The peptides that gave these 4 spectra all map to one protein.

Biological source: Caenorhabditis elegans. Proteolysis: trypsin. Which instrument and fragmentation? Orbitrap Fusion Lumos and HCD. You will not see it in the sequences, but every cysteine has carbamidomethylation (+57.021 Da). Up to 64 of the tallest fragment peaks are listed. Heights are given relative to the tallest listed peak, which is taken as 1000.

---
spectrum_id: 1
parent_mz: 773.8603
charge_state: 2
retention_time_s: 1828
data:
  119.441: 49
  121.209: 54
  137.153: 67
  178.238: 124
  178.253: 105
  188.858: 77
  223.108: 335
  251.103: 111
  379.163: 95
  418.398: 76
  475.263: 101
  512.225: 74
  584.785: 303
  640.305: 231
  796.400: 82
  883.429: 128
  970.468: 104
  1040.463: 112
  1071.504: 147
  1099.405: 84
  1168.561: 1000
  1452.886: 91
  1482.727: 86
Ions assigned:
y4: 475.263
y7 +AYS: 796.400
y8 +S: 883.429
y9 +S: 970.468
y10 +T: 1071.504
y11 +P: 1168.561
y11++: 584.785
b2 +SY: 251.103
b3 +Q: 379.163
y12-NH3++: 640.305
a2: 223.108
Potential peptides:
1. SYQPTSSAYSGDRK (prob. 99%)

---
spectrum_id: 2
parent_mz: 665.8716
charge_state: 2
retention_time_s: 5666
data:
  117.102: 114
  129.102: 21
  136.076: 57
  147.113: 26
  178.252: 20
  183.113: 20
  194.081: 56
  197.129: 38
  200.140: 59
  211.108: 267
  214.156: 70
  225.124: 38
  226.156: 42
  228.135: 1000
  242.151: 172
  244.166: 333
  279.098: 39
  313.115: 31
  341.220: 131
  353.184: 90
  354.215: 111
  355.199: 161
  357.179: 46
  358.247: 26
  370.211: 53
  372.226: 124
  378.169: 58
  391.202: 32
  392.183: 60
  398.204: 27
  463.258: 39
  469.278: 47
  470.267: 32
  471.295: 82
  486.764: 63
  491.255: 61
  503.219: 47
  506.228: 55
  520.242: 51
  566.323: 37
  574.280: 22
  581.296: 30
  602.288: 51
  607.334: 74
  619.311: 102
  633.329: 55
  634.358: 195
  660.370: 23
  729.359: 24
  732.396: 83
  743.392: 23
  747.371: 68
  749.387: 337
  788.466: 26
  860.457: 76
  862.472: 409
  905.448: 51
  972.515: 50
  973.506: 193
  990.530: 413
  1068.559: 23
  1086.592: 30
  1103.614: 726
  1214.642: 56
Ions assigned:
y1 +K: 147.113
y2 +P: 244.166
y3 +Q: 372.226
y4 +V: 471.295
y5 +Y: 634.358
y6 +D: 749.387
y7 +I: 862.472
y8 +Q: 990.530
y9 +I: 1103.614
b2 +VQ: 228.135
b3 +I: 341.220
b4 +Q: 469.278
b7 +IDY: 860.457
y1-H2O: 129.102
y2-H2O: 226.156
y3-H2O: 354.215
y3-NH3: 355.199
y8-H2O: 972.515
y8-NH3: 973.506
y8-H2O++: 486.764
y9-NH3: 1086.592
y10-NH3: 1214.642
y10-H2O++: 607.334
b2-NH3: 211.108
a2: 200.140
int(QI-CO): 214.156
int(QI): 242.151
int(DY): 279.098
int(QID): 357.179
int(QIQ): 370.211
int(DYV): 378.169
int(YVQ): 391.202
int(IDY): 392.183
int(IQID): 470.267
int(IDYV): 491.255
int(DYVQ): 506.228
int(QIDY): 520.242
immonium Y: 136.076
Potential peptides:
1. VQIQIDYVQPK (prob. 99%)

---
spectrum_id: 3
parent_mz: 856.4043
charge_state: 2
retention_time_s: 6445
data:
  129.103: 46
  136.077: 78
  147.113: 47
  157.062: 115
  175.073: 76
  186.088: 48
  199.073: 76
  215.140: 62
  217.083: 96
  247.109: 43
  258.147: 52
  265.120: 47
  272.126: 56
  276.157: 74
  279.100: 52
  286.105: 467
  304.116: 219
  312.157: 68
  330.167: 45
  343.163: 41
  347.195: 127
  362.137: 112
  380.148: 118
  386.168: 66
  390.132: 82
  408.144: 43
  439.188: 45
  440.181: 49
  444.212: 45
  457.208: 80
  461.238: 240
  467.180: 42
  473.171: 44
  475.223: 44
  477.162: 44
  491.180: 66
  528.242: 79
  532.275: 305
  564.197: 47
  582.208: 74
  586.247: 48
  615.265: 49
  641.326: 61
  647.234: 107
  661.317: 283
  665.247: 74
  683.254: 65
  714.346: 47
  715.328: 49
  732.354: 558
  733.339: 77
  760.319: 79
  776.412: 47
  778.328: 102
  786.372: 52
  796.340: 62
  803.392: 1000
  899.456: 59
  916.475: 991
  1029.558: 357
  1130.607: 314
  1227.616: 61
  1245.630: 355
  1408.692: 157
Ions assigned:
y1 +K: 147.113
y2 +E: 276.157
y3 +A: 347.195
y4 +N: 461.238
y5 +A: 532.275
y6 +E: 661.317
y7 +A: 732.354
y8 +A: 803.392
y9 +L: 916.475
y10 +L: 1029.558
y11 +T: 1130.607
y12 +D: 1245.630
y13 +Y: 1408.692
b2 +SS: 175.073
b3 +E: 304.116
b4 +Y: 467.180
b5 +D: 582.208
b6 +T: 683.254
b7 +L: 796.340
y1-H2O: 129.103
y2-H2O: 258.147
y3-NH3: 330.167
y4-NH3: 444.212
y7-H2O: 714.346
y7-NH3: 715.328
y8-NH3: 786.372
y9-NH3: 899.456
y12-H2O: 1227.616
b2-H2O: 157.062
b3-H2O: 286.105
b5-H2O: 564.197
b6-H2O: 665.247
b7-H2O: 778.328
int(AN): 186.088
int(SE-H2O): 199.073
int(TL): 215.140
int(SE): 217.083
int(AAE): 272.126
int(YD): 279.100
int(AAEA): 343.163
int(SEY-H2O): 362.137
int(SEY): 380.148
int(AEAN): 386.168
int(EYD-H2O): 390.132
int(EYD): 408.144
immonium Y: 136.077
Potential peptides:
1. SSEYDTLLAAEANAEK (prob. 99%)

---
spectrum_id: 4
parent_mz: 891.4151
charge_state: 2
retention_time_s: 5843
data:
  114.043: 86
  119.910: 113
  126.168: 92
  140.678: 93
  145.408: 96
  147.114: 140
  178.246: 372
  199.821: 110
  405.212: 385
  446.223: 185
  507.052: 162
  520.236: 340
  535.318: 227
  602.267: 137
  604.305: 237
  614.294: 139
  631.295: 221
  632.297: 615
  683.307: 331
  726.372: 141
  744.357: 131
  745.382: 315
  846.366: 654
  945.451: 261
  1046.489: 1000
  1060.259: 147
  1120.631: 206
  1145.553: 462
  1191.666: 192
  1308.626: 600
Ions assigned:
y1 +K: 147.114
y4 +SGN: 405.212
y5 +D: 520.236
y6 +Y: 683.307
y7 +Y: 846.366
y8 +V: 945.451
y9 +T: 1046.489
y10 +V: 1145.553
y11 +Y: 1308.626
Potential peptides:
1. VGTSEYVTVYYDSGNK (prob. 99%)

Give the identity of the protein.
Staphylococcal nuclease domain-containing protein 1 (tsn-1, Q19328).

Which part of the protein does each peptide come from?
SYQPTSSAYSGDRK (328-341), VQIQIDYVQPK (417-427), SSEYDTLLAAEANAEK (469-484), VGTSEYVTVYYDSGNK (843-858).

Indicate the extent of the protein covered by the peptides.
The sequence coverage is 57 of 914 residues, equal to 6%.